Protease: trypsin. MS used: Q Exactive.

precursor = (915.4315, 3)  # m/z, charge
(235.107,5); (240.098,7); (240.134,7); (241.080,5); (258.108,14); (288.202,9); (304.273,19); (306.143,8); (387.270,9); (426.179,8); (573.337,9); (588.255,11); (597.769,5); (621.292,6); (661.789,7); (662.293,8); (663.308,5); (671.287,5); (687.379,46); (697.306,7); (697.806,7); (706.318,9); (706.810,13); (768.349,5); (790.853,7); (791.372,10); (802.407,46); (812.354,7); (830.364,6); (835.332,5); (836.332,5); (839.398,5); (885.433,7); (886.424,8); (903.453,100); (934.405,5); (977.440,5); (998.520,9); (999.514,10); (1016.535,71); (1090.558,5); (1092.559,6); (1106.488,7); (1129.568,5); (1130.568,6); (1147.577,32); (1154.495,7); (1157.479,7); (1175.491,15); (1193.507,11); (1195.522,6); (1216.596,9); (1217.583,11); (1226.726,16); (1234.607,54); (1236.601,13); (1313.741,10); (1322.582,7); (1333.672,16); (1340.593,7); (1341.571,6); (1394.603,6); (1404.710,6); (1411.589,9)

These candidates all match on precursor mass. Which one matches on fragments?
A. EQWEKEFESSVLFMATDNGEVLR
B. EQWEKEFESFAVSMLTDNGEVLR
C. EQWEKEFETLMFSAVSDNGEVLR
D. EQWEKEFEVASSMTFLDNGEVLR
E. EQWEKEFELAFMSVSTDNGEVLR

The answer is B. b and y ions matched: 11 for A, 18 for B, 9 for C, 9 for D and 10 for E.

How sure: 0.99
Peaks accounted for: 235.107 is internal-SF | 240.098 is b2-H2O | 241.080 is b2-NH3 | 258.108 is b2 | 288.202 is y2 | 306.143 is internal-SFA | 387.270 is y3 | 426.179 is b3-H2O | 573.337 is y5 | 588.255 is b9-H2O++ | 661.789 is b10-H2O++ | 662.293 is b10-H2O++ iso1 | 687.379 is y6 | 697.306 is b11-H2O++ | 697.806 is b11-NH3++ | 706.318 is b11++ | 790.853 is b13-NH3++ | 802.407 is y7 | 812.354 is b6-H2O | 830.364 is b6 | 885.433 is y8-H2O | 886.424 is y8-NH3 | 903.453 is y8 | 977.440 is b7 | 998.520 is y9-H2O | 999.514 is y9-NH3 | 1016.535 is y9 | 1106.488 is b8 | 1129.568 is y10-H2O | 1130.568 is y10-H2O iso1 | 1147.577 is y10 | 1175.491 is b9-H2O | 1193.507 is b9 | 1216.596 is y11-H2O | 1217.583 is y11-NH3 | 1234.607 is y11 | 1322.582 is b10-H2O | 1333.672 is y12 | 1340.593 is b10 | 1394.603 is b11-NH3 | 1404.710 is y13